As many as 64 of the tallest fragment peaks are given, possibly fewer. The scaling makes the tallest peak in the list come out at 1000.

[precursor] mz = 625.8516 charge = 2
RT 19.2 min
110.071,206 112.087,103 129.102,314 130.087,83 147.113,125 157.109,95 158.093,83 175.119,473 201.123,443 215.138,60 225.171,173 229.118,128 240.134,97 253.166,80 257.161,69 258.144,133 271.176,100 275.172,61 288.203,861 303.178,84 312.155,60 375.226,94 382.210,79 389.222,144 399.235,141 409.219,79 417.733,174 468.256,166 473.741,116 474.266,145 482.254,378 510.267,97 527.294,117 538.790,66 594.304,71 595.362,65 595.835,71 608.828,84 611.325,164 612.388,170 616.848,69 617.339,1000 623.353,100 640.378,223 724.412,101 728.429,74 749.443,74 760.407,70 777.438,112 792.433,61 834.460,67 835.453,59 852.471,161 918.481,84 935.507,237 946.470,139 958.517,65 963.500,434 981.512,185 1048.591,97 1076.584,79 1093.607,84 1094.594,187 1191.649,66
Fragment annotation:
175.119 y1
288.203 y2
474.266 y4
611.325 y5
724.412 y6
852.471 y7
981.512 y8
1094.594 y9
399.235 b3
527.294 b4
640.378 b5
777.438 b6
389.222 b6++
834.460 b7
417.733 b7++
963.500 b8
482.254 b8++
1076.584 b9
157.109 y1-H2O
158.093 y1-NH3
271.176 y2-NH3
594.304 y5-NH3
253.166 b2-NH3
382.210 b3-NH3
510.267 b4-NH3
623.353 b5-NH3
760.407 b6-NH3
409.219 b7-NH3++
946.470 b8-NH3
473.741 b8-NH3++
749.443 a6
935.507 a8
1048.591 a9
616.848 precursor-H2O++
617.339 precursor-NH3++
110.071 immonium H
112.087 immonium R-NH3
Call: RLEQLHGELR
Assignment confidence: firm
Next best: none close
Modifications: none
Calculated mass: 1249.6891 Da
Error: -0.4 ppm
Explained intensity: 70%
Observed mass: 1249.689 Da
Residues whose order the peaks leave open: none

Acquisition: Ion dissociation was performed by HCD. Origin: chemical peptide synthesis.